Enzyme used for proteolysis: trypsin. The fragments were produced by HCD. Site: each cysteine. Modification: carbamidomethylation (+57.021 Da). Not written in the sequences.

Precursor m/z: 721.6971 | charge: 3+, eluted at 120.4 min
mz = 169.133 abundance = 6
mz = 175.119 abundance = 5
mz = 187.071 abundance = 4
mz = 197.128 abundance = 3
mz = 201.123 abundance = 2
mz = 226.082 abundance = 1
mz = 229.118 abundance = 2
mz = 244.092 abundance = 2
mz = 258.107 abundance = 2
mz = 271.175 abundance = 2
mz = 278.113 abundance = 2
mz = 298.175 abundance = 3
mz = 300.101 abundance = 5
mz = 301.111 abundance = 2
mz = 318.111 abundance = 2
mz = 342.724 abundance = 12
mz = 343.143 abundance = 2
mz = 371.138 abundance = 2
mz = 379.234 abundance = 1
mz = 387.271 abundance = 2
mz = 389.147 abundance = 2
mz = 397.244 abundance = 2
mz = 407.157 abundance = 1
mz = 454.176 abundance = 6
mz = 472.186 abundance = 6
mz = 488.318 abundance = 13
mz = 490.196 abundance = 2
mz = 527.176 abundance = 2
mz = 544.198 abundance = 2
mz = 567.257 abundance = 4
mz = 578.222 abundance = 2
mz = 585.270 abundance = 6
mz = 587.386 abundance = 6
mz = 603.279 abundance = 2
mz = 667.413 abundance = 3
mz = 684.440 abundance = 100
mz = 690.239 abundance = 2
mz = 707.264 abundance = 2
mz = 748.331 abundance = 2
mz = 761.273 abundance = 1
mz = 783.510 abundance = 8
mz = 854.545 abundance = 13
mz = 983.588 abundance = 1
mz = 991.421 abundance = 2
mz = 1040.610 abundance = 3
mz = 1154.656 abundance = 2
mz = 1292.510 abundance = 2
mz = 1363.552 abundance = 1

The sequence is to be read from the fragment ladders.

At charge 3+, a precursor m/z of 721.6971 gives a neutral mass of 2162.069 Da.

y-ion series, C-terminus onward, starting at 19.018 (water plus a proton):
y1 175.119: +156.101 = R
y3 387.271: +212.152 = possibly L/I + V
y4 488.318: +101.047 = T
y5 587.386: +99.068 = V
y6 684.440: +97.054 = P
y7 783.510: +99.070 = V
y8 854.545: +71.035 = A
y9 983.588: +129.043 = E
y10 1040.610: +57.022 = G
y11 1154.656: +114.046 = N
The last y ion falls 1008.42 short of MH+, which corresponds to an unassigned stretch

b series, reading in from the N-terminus, initial value a proton (1.007):
b(n) 187.071: +186.064 = possibly W, or A + D, or E + G
b(n) 318.111: +131.040 = M
b(n) 389.147: +71.036 = A
b(n) 490.196: +101.049 = T
b(n) 603.279: +113.083 = L/I

Across the two ladders, b 603.279 to the complement of y 1154.656: 406.15 = an unassigned stretch

These singly charged ions give only part of the sequence: [186.064]MATL[406.15]NGEAVPVT[212.152]R. L is written for L/I.

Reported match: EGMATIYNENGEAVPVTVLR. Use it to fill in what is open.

Gap 186.064 -> EG (186.064)
Gap 406.15 -> YNE (406.149)
Gap 212.152 -> VL (212.152)
Total: 2162.068 Da calculated, 2162.069 Da from the precursor.

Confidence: 99%
Fragment annotation: 684.440 [y6+] | 488.318 [y4+] | 854.545 [y8+] | 342.724 [y6++] | 783.510 [y7+] | 472.186 [b5-H2O+] | 169.133 [internal-VP-CO] | 585.270 [b6-H2O+] | 587.386 [y5+] | 300.101 [b3-H2O+] | 175.119 [y1+] | 187.071 [b2+] | 1040.610 [y10+] | 197.128 [internal-VP] | 298.175 [internal-PVT] | 667.413 [y6-NH3+] | 318.111 [b3+] | 748.331 [b7-H2O+] | 201.123 [internal-VT] | 371.138 [b4-H2O+] | 603.279 [b6+] | 278.113 [internal-YN] | 244.092 [internal-NE] | 490.196 [b5+] | 258.107 [internal-GEA] | 397.244 [internal-VPVT] | 1292.510 [b12-NH3+] | 387.271 [y3+] | 389.147 [b4+] | 271.175 [y2-NH3+] | 991.421 [b9-H2O+] | 1154.656 [y11+] | 407.157 [internal-YNE] | 983.588 [y9+] | 1363.552 [b13-NH3+] | 226.082 [internal-NE-H2O]